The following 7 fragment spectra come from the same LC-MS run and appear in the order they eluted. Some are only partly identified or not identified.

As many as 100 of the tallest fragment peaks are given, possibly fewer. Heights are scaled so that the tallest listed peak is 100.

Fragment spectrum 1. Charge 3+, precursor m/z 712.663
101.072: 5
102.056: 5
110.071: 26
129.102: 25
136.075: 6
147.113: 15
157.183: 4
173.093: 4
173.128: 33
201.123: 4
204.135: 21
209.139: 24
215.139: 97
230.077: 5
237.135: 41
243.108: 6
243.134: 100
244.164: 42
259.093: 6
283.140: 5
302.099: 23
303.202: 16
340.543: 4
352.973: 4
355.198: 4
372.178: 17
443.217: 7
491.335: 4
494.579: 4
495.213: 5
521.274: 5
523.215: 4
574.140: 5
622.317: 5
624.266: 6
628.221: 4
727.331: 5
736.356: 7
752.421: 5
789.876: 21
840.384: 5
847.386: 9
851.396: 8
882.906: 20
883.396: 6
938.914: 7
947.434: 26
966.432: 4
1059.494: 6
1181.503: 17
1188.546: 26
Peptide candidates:
1. LEEAN(+0.98)GKLDEANDNTAM(+15.99)VGK	90%
2. LEEANGKLDEAN(+0.98)DNTAM(+15.99)VGK	5%
The site of the modification is ambiguous.
Modifications: deamidation on N5 and oxidation on M17
Share of listed intensity explained: 56%
Bond coverage: 11 of 19
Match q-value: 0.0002
Fragment matches (top candidate):
102.056 imm(E)
129.102 y1-H2O
147.113 y1
173.093 int. TA
204.135 y2
215.139 a2
230.077 int. ND
243.134 b2
259.093 int. EE
303.202 y3
372.178 b3
443.217 b4
521.274 y5
622.317 y6
736.356 y7
789.876 y15++
847.386 y16++
851.396 y8
882.906 y17++
938.914 y18-NH3++
947.434 y18++

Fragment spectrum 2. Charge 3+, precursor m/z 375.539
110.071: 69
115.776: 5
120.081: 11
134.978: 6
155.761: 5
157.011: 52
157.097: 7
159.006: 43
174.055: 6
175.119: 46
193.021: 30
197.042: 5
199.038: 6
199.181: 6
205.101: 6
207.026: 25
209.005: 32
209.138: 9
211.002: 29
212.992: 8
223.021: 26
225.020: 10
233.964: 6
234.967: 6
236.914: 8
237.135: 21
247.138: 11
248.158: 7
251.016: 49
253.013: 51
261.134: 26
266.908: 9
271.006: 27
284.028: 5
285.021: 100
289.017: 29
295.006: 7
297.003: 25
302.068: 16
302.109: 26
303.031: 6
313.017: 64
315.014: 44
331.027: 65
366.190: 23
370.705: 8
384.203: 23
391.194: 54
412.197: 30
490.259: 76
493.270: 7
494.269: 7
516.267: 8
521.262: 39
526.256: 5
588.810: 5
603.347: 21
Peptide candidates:
1. HVFHIVTDR picked at isotope +1	99%
Modifications: none
Share of listed intensity explained: 32%
Bond coverage: 6 of 8
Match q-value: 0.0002
Fragment matches:
110.071 imm(H)
120.081 imm(F)
175.119 y1
209.138 a2
237.135 b2
261.134 b4++
366.190 b3-H2O
370.705 y6++
384.203 b3
391.194 y3
490.259 y4
493.270 a4
521.262 b4
603.347 y5

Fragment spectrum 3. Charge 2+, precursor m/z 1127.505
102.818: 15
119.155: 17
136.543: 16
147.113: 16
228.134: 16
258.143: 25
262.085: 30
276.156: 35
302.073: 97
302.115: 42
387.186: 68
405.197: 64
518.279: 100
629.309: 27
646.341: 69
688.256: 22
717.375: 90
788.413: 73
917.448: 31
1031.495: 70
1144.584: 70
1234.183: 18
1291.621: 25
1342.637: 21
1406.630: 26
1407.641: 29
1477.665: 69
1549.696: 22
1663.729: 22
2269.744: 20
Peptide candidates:
1. EKESEGIVSNEDSNSEIEEK picked at isotope +2	75%
2. EKESEGIVSN(+0.98)EDSNSEIEEK picked at isotope +1	10%
3. another sequence or form	15%
The extra dalton could be deamidation or an isotope peak.
Fragment matches (top candidate):
147.113 y1
258.143 b2
276.156 y2
387.186 b3
405.197 y3
518.279 y4
629.309 y5-H2O

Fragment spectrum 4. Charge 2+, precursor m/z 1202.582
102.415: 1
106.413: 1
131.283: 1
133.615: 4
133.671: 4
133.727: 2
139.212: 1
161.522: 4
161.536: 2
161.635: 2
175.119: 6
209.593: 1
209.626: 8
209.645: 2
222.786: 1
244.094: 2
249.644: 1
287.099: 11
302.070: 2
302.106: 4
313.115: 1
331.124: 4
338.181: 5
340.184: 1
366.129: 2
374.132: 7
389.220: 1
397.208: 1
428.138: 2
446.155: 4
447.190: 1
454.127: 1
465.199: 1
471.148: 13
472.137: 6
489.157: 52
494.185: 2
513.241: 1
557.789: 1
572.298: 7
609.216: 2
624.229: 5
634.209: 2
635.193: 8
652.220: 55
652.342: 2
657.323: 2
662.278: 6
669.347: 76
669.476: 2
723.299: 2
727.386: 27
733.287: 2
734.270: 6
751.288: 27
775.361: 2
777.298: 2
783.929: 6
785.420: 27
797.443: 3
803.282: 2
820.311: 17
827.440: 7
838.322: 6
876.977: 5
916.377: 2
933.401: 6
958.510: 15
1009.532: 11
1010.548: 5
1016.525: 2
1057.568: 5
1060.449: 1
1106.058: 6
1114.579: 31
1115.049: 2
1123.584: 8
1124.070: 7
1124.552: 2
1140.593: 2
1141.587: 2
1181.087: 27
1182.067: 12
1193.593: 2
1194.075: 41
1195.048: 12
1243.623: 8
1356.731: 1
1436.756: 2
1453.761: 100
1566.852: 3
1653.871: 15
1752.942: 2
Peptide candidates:
1. (+43.01)-DQSDYVSIPIEGPYKPPHYR	85%
2. another sequence or form	15%
Modifications: carbamylation on the N-terminus
Share of listed intensity explained: 75%
Bond coverage: 15 of 19
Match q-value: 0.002
Fragment matches:
175.119 y1
287.099 b2
313.115 int. QSD-H2O
331.124 int. QSD
338.181 y2
366.129 int. SDY
374.132 b3
389.220 int. PYK
397.208 int. PIEG
447.190 int. EGPY
465.199 int. SDYV
471.148 b4-H2O
472.137 b4-NH3
489.157 b4
572.298 y4
624.229 a5
634.209 b5-H2O
635.193 b5-NH3
652.220 b5
657.323 int. PIEGPY
669.347 y5
723.299 a6
727.386 y12++
733.287 b6-H2O
734.270 b6-NH3
751.288 b6
783.929 y13++
797.443 y6
820.311 b7-H2O
827.440 y14++
838.322 b7
876.977 y15++
933.401 b8-H2O
958.510 y16++
1057.568 y8
1114.579 y9
1115.049 y19-NH3++
1193.593 prec-H2O++
1194.075 prec-NH3++
1243.623 y10
1453.761 y12
1566.852 y13
1653.871 y14
1752.942 y15

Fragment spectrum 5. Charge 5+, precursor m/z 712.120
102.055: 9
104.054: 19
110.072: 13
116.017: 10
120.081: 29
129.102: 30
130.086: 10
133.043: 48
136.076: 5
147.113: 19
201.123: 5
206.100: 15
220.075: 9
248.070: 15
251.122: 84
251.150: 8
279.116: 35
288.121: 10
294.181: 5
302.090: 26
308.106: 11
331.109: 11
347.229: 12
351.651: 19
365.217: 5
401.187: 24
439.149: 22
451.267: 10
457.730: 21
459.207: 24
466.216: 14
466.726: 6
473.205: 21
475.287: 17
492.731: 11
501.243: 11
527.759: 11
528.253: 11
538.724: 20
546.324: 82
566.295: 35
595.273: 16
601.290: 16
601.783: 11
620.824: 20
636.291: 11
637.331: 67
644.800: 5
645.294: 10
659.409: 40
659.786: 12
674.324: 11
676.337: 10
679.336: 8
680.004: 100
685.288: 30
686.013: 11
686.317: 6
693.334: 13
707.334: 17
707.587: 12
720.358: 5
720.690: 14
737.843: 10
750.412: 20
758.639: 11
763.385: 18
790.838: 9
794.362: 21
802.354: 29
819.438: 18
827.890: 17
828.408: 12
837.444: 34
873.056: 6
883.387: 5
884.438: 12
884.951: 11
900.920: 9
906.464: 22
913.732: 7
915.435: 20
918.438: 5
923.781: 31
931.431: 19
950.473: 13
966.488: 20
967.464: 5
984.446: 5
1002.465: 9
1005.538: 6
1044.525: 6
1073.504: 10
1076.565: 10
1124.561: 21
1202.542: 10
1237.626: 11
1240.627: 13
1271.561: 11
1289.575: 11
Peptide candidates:
1. MFC(+57.02)STC(+57.02)PSEEEDKQESHFHIAVSC(+57.02)IAQSLK picked at isotope +1	90%
Modifications: carbamidomethylation on C3, carbamidomethylation on C6 and carbamidomethylation on C24
Share of listed intensity explained: 31%
Bond coverage: 11 of 29
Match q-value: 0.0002
Fragment matches:
102.055 imm(E)
104.054 imm(M)
110.072 imm(H)
120.081 imm(F)
129.102 y1-H2O
130.086 y1-NH3
133.043 imm(C(cam))
147.113 y1
251.122 a2
279.116 b2
347.229 y3
439.149 b3
475.287 y4
546.324 y5
659.409 y6
819.438 y7
906.464 y8
923.781 y24+++
1005.538 y9

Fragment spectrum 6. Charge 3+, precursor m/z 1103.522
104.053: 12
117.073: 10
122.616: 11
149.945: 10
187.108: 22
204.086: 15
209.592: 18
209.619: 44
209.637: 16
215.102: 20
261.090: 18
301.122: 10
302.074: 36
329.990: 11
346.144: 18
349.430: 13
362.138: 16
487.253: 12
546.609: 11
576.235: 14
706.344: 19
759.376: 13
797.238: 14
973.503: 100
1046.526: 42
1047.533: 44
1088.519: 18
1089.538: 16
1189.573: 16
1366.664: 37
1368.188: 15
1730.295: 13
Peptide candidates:
1. DVMETPVQVAAYKQEENWTDPGLGGVSSSGR picked at isotope +1	60%
2. another sequence or form	40%
Fragment matches:
104.053 imm(M)
187.108 a2
215.102 b2
261.090 int. ME
346.144 b3
362.138 int. MET
487.253 y11++
576.235 b5
706.344 y8
973.503 y11
1088.519 y12
1189.573 y13
1366.664 y26++

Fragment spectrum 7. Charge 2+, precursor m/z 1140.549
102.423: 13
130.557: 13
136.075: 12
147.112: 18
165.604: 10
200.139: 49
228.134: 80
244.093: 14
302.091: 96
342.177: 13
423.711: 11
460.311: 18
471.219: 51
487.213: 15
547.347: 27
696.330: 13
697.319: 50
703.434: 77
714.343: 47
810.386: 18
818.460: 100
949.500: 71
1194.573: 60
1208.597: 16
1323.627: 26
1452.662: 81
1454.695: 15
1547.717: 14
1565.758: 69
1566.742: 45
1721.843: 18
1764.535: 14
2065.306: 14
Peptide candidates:
1. NLNESGVIEDC(+57.02)VMN(+0.98)GVSSLLK picked at isotope +1	90%
Modifications: carbamidomethylation on C11 and deamidation on N14
Share of listed intensity explained: 71%
Bond coverage: 14 of 20
Fragment matches:
147.112 y1
200.139 a2
228.134 b2
244.093 int. NE
342.177 b3
460.311 y4
471.219 b4
547.347 y5
696.330 b7-H2O
697.319 b7-NH3
703.434 y7
714.343 b7
818.460 y8
949.500 y9
1208.597 y11
1323.627 y12
1452.662 y13
1565.758 y14
1721.843 y16

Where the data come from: In terms of species, the sample is from Arabidopsis thaliana. Digestion: trypsin. For these measurements the instrument was Q Exactive HF and fragmentation was done by HCD.